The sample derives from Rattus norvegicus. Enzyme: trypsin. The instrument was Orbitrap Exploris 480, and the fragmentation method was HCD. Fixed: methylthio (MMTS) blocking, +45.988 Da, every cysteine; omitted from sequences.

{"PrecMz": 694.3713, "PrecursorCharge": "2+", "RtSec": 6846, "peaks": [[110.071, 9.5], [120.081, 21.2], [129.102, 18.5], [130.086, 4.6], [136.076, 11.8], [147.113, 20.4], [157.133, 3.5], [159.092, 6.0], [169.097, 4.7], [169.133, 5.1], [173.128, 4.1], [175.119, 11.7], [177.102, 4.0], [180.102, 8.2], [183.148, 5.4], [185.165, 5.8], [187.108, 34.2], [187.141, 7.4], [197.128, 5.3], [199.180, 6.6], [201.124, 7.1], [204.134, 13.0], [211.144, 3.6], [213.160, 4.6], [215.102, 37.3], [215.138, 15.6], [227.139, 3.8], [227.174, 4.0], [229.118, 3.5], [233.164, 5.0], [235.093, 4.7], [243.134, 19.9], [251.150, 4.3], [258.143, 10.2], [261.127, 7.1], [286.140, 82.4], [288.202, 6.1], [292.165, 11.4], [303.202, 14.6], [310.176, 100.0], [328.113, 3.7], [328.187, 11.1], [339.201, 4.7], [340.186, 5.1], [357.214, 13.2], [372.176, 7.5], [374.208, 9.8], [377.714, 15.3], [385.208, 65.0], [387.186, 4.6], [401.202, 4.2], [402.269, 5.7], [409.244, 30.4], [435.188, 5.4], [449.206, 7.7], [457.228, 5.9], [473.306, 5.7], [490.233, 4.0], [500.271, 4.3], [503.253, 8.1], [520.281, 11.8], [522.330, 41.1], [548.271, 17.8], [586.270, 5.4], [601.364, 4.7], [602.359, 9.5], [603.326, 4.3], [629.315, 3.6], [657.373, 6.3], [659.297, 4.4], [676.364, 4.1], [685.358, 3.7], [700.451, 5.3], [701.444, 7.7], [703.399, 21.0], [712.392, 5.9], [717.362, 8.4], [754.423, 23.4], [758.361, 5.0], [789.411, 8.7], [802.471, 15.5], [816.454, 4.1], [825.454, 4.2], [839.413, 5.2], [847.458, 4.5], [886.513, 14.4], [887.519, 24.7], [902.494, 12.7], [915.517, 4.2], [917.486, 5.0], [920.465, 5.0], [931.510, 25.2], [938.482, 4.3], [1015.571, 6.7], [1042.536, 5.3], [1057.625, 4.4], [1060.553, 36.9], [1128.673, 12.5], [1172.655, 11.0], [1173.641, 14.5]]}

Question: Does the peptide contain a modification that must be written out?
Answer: Modifications to report: none.

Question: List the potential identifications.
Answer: DVIEEVTEAVVGK
Confidence: confident
Alternatives: none found

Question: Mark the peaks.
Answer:
- y1-H2O, 129.102
- y1-NH3, 130.086
- y1, 147.113
- a2, 187.108
- y2, 204.134
- b2, 215.102
- y3, 303.202
- b3-H2O, 310.176
- b3, 328.187
- IEE internal, 372.176
- VTEA internal, 401.202
- y4, 402.269
- b4, 457.228
- y5, 473.306
- b5, 586.270
- y6, 602.359
- p-H2O²⁺, 685.358
- y7, 703.399
- y8, 802.471
- y9, 931.510
- y10-H2O, 1042.536
- y10, 1060.553
- y11, 1173.641

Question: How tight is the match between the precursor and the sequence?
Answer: The theoretical value, m/z 694.3694, yields a relative error of +2.8 ppm.

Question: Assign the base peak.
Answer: The m/z 310.176 peak is b3-H2O, meaning the first 3 residues (DVI), charge 1+ after loss of water.

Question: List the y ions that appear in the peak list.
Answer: y1, y2, y3, y4, y5, y6, y7, y8, y9, y10 and y11.

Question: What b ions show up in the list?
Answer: b2, b3, b4 and b5.